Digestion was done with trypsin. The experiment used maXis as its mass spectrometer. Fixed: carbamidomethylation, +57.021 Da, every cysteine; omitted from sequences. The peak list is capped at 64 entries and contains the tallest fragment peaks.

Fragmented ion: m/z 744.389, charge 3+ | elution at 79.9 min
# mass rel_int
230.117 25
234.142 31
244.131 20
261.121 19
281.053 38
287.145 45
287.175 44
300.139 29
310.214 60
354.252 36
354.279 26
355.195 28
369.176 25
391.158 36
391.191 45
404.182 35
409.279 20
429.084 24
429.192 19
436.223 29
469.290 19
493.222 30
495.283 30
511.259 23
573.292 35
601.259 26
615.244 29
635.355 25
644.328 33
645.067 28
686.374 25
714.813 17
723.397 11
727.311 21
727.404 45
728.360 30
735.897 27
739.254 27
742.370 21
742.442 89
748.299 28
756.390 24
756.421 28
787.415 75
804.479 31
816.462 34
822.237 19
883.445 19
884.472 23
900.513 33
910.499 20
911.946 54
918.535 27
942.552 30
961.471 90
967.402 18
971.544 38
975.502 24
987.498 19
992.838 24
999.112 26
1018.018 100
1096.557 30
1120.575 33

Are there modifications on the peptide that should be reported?
None.

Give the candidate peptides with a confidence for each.
PVLVESMFDEIALTLHNFR
Chance of being right: 99%

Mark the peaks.
y4 2+ (287.145) | b3 (310.214) | b4 (409.279) | y3 (436.223) | y4 (573.292) | y5 (686.374) | b7 (756.390) | y6 (787.415) | y7 (900.513) | y15 2+ (911.946) | y16 2+ (961.471) | y8 (971.544) | y17 2+ (1018.018)

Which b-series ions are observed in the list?
b3, b4 and b7.

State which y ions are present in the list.
y3, y4, y5, y6, y7, y8, y15, y16 and y17.

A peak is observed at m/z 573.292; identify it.
Identity of m/z 573.292: y4 - the last 4 residues (HNFR), charge 1+.

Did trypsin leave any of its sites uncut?
Zero.